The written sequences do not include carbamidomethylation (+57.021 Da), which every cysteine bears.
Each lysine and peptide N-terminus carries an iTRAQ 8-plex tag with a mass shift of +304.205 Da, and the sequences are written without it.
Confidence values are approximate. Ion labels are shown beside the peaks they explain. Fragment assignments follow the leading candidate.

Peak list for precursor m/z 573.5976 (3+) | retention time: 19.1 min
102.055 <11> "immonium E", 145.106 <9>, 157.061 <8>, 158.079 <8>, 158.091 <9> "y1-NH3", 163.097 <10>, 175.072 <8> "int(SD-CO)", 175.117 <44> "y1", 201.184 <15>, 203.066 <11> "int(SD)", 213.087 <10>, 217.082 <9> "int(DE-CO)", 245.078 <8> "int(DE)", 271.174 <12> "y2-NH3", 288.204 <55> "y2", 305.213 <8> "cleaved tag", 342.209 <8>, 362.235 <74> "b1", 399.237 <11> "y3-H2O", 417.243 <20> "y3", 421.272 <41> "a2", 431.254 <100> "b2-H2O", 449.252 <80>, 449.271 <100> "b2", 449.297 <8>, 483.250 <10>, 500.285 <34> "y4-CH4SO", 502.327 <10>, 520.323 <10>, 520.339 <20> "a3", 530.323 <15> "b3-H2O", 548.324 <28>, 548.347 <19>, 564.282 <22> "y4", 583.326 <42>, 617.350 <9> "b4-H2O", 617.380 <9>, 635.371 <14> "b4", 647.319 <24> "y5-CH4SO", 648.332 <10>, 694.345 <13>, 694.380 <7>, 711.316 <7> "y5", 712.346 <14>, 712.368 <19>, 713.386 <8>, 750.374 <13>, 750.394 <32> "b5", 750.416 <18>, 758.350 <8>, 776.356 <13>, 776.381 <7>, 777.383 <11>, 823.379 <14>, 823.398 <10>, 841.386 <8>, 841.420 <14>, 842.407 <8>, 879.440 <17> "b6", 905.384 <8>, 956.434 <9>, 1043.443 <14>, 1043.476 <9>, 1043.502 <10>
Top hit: GSVSDEEM[Oxidation]M[Oxidation]ELR
How sure: very high, 99%
Runners-up: n/a
Modified residues: oxidation on M8 and oxidation on M9
Mass error: -5.6 ppm
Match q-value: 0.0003
Species: Felis catus
Observed mass: 1717.771 Da

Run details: The sample is from Felis catus. Recorded for this sample: time: 7 days post-infection. Proteins were subjected to digestion with trypsin. Note that the instrument was TripleTOF 5600.